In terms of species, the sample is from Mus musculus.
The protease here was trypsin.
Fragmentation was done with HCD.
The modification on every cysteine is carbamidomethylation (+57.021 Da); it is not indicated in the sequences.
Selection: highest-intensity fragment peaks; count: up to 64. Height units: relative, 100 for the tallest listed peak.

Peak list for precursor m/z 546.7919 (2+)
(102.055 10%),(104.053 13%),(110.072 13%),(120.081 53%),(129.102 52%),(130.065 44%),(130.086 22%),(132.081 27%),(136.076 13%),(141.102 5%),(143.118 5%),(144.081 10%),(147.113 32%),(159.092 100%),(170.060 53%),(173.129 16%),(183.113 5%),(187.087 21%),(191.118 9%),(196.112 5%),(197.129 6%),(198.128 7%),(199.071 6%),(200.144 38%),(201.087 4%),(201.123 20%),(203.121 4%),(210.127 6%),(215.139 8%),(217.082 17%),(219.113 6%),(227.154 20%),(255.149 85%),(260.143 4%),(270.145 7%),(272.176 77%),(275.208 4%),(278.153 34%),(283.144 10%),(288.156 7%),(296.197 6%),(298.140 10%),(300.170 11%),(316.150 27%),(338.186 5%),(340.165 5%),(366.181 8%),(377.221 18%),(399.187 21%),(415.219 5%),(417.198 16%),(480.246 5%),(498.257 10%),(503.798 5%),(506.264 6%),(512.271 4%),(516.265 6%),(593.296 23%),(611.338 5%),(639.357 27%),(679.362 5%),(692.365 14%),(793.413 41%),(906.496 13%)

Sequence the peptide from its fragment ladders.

The precursor's neutral mass is 1091.569 Da, given m/z 546.7919 and charge 2+.

y ladder from the C-terminus, baseline water + proton = 19.018:
y1 147.113: +128.095 = K
y2 278.153: +131.040 = M
y3 377.221: +99.068 = V
y4 506.264: +129.043 = E
y5 593.296: +87.032 = S
y6 692.365: +99.069 = V
y7 793.413: +101.048 = T
y8 906.496: +113.083 = L/I
MH+ exceeds the last y ion by 186.08, corresponding to W

It matches WLTVSEVMK, which is 1091.569 Da by calculation. The ladders do not distinguish L from I.

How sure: confident, 99%
Peak labels:
immonium E 102.055
immonium M 104.053
y1-H2O 129.102
y1-NH3 130.086
y1 147.113
immonium W 159.092
y2-H2O 260.143
TVS-H2O internal 270.145
a2 272.176
y2 278.153
TVS internal 288.156
VSE-H2O internal 298.140
b2 300.170
VSE internal 316.150
y3 377.221
VSEV internal 415.219
TVSE internal 417.198
y4 506.264
y5 593.296
y6 692.365
y7 793.413
y8 906.496